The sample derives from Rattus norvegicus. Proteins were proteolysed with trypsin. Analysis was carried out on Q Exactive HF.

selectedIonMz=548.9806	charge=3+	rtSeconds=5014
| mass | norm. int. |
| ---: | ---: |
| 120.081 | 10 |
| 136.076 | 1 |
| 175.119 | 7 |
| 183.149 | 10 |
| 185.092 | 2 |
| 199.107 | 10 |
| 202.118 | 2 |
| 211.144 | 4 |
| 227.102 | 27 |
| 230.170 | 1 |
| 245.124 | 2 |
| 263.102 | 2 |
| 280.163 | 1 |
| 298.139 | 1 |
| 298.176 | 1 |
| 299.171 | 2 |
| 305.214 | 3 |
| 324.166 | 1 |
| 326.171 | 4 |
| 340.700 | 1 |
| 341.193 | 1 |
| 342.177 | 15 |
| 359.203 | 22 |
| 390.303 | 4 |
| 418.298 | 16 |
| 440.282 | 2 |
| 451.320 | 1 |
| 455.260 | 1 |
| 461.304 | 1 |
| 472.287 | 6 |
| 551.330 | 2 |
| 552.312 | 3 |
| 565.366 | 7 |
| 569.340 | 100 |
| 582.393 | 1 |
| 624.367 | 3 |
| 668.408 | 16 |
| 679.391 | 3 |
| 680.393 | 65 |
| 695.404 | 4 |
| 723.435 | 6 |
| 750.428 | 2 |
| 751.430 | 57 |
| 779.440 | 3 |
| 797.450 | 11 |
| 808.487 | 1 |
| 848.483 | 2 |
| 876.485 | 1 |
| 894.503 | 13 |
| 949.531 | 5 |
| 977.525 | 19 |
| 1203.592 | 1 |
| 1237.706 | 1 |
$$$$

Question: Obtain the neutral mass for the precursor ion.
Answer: That works out to 1643.920 Da: (m/z − 1.00728) × 3.

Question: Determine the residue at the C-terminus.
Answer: Arginine, written R.

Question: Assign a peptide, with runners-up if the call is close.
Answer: (+304.21)-LFDAPEVPLPSR
Est. probability: 0.99
Lower-ranked matches: nothing close

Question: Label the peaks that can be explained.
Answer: 175.119 [y1], 359.203 [y3], 472.287 [y4], 569.340 [y5], 668.408 [y6], 797.450 [y7], 894.503 [y8], 418.298 [b1], 565.366 [b2], 680.393 [b3], 751.430 [b4], 848.483 [b5], 977.525 [b6], 245.124 [y2-NH3], 341.193 [y3-H2O], 342.177 [y3-NH3], 455.260 [y4-NH3], 551.330 [y5-H2O], 552.312 [y5-NH3], 779.440 [y7-H2O], 876.485 [y8-H2O], 390.303 [a1], 723.435 [a4], 949.531 [a6], 183.149 [int(PL-CO)], 185.092 [int(PS)], 199.107 [int(PE-CO)], 211.144 [int(PL)], 227.102 [int(PE)], 263.102 [int(FD)], 298.139 [int(APE)], 298.176 [int(LPS)], 326.171 [int(PEV)], 120.081 [F immonium], 305.214 [intact tag]

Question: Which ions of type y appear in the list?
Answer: y1, y3, y4, y5, y6, y7 and y8.